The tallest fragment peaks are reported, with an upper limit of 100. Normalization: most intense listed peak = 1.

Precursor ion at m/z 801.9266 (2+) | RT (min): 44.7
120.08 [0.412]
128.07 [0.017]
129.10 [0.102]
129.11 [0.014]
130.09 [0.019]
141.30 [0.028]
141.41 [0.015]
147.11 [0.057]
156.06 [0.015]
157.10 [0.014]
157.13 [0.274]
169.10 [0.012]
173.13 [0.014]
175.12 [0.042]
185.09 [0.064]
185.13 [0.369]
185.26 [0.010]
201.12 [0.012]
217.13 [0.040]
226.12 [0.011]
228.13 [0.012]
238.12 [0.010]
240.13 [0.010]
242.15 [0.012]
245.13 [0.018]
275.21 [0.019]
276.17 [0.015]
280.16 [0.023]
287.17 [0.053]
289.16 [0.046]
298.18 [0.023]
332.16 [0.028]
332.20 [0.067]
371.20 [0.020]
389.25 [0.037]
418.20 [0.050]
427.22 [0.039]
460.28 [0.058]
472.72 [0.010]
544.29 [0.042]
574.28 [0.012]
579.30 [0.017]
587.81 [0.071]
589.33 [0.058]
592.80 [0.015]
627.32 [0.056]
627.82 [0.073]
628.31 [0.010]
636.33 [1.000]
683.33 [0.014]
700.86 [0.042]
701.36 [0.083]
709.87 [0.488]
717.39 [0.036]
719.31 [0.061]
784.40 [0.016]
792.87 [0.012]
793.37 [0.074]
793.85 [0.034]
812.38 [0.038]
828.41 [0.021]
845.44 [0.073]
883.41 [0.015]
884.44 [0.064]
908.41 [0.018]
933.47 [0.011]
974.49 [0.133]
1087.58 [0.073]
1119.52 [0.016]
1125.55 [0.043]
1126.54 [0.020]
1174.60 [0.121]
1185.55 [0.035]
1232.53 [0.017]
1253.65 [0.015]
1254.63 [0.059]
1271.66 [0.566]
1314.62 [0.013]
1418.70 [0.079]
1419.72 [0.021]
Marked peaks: F immonium 120.08, y1-H2O+ 129.10, y1-NH3+ 130.09, y1+ 147.11, PS-CO internal 157.10, a2+ 157.13, SL-CO internal 173.13, PS internal 185.09, b2+ 185.13, SL internal 201.12, FP-CO internal 217.13, FP internal 245.13, y2+ 275.21, PSL-H2O internal 280.16, PSL internal 298.18, FPS internal 332.16, b3+ 332.20, y3+ 389.25, PSLE internal 427.22, y4+ 460.28, y9++ 544.29, y10-NH3++ 579.30, y10++ 587.81, y5+ 589.33, y11-H2O++ 627.32, y11-NH3++ 627.82, y11++ 636.33, PSLEQQ internal 683.33, y12-H2O++ 700.86, y12-NH3++ 701.36, y12++ 709.87, y6+ 717.39, y7-NH3+ 828.41, y7+ 845.44, y8+ 974.49, y9+ 1087.58, b10-H2O+ 1125.55, b10-NH3+ 1126.54, y10+ 1174.60, y11-H2O+ 1253.65, y11-NH3+ 1254.63, y11+ 1271.66, y12+ 1418.70
Matches: {"AIFPSLEQQEANKK": "firm"}
Mass error: -1.7 ppm
From protein: Extracellular solute-binding protein, family 1 (Pden_0829, A1B097)
Organism: Paracoccus denitrificans

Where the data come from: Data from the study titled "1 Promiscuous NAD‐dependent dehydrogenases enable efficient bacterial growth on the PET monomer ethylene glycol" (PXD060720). The sample is from Paracoccus denitrificans SD1. The sample: material: cells. The proteins were cleaved with trypsin. Data were collected with HCD fragmentation on Orbitrap Exploris 480.